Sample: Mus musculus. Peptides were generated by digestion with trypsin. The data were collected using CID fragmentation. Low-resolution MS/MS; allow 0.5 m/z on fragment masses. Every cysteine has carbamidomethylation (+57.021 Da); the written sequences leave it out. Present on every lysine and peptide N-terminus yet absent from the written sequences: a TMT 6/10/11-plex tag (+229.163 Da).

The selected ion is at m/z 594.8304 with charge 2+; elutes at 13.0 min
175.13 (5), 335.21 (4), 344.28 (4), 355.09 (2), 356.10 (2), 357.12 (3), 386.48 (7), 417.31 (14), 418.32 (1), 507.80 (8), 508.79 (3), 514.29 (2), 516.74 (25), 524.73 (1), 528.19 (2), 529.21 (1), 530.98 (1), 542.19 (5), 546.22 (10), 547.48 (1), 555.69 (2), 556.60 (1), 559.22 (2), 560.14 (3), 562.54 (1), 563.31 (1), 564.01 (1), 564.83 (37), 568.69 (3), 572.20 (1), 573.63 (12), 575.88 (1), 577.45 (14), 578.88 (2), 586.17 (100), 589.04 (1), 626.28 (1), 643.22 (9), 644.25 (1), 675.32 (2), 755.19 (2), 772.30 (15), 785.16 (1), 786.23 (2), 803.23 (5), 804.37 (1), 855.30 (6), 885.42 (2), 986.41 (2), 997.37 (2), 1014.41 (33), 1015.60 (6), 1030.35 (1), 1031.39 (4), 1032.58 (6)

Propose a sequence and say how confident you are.
RQEELER (prob. 0.95)

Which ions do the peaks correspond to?
y1 175.13
y3 417.31
y3 iso1 418.32
b6^2 507.80
y4 546.22
parent-H2O^2 586.17
b3 643.22
b3 iso1 644.25
b4 772.30
y6 803.23
y6 iso1 804.37
b5 885.42
b6 1014.41
b6 iso1 1015.60